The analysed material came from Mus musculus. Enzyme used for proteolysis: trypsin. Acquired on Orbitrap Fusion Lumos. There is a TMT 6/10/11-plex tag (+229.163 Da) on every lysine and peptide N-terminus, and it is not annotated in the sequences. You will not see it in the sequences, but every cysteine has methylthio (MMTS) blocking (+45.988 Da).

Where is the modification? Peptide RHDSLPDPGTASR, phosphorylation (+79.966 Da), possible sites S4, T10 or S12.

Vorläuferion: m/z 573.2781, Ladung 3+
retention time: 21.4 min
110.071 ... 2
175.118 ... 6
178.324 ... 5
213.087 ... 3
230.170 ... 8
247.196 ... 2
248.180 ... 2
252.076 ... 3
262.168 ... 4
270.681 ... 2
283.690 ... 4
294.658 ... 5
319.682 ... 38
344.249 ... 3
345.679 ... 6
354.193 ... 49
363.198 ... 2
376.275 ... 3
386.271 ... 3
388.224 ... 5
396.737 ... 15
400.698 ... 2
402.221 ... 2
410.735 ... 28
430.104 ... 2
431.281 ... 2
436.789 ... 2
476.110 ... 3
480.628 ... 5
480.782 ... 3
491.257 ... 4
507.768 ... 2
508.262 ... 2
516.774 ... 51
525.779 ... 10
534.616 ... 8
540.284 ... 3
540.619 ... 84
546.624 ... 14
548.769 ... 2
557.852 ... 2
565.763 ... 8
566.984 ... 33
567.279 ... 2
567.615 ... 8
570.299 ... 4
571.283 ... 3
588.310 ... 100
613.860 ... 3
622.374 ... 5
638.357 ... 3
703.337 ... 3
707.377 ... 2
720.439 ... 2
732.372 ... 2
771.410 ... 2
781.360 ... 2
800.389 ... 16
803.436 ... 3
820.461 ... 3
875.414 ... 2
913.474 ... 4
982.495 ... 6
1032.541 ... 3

Modified at S4: RHDS[Phospho]LPDPGTASR. The ions b7²⁺ at 565.763, y6 at 588.310 and y8 at 800.389 fit S4 and not T10. There is a fit between b7²⁺ at 565.763, y6 at 588.310 and y8 at 800.389 and S4, and none between b7²⁺ at 565.763, y6 at 588.310 and y8 at 800.389 and S12.

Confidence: near certain
Ion assignments:
175.118  y1 +R
491.257  y5
588.310  y6 +P
294.658  y6²⁺
703.337  y7 +D
800.389  y8 +P
400.698  y8²⁺
913.474  y9 +L
386.271  b1 +R
262.168  b2²⁺ +H
638.357  b3 +D
319.682  b3²⁺
565.763  b7²⁺
570.299  y6-H2O
571.283  y6-NH3
982.495  y10-H3PO4
707.377  b4-H3PO4
354.193  b4-H3PO4²⁺
820.461  b5-H3PO4
410.735  b5-H3PO4²⁺
1032.541  b7-H3PO4
516.774  b7-H3PO4²⁺
540.619  precursor-H3PO4³⁺
567.279  precursor-H2O³⁺
213.087  int PD
110.071  imm(H)
230.170  whole tag